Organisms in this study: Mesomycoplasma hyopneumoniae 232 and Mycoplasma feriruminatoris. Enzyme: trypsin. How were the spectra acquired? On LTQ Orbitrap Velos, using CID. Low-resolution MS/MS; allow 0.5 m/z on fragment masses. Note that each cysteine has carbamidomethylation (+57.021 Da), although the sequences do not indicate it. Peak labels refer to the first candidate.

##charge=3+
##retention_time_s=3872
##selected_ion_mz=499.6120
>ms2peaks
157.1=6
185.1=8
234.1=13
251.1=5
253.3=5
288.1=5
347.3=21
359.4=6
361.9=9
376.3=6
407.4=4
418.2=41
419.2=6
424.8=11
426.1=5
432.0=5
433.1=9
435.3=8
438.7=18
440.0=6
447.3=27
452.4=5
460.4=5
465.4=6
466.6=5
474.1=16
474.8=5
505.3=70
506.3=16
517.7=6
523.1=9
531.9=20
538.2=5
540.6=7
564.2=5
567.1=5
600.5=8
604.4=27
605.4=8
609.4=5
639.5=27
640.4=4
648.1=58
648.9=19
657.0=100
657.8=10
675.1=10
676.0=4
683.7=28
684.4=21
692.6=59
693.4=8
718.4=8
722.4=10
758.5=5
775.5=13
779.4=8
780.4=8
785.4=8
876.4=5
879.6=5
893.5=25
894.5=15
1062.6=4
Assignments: 234.1 is y2 +SK, 347.3 is y3 +I, 418.2 is y4 +A, 505.3 is y5 +S, 253.3 is y5++, 604.4 is y6 +V, 718.4 is y7 +N, 775.5 is y8 +G, 1062.6 is y10 +TW, 600.5 is y11++ +H, 657.0 is y12++ +L, 692.6 is y13++ +A, 185.1 is b2 +LA, 435.3 is b4 +LH, 722.4 is b6 +TW, 361.9 is b6++, 779.4 is b7 +G, 893.5 is b8 +N, 447.3 is b8++, 648.1 is y12-H2O++, 876.4 is b8-NH3, 157.1 is a2, 419.2 is y4 13C, 506.3 is y5 13C, 605.4 is y6 13C, 894.5 is b8 13C
Putative peptide: LALHTWGNVSAISK 0.99
Formula: C68H109N19O19 | Precursor mass error: -0.4 ppm | Explained intensity: 63% | Bond coverage: 11 of 13 | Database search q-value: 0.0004 | Organism: Mesomycoplasma hyopneumoniae | Precursor neutral mass: 1495.814 Da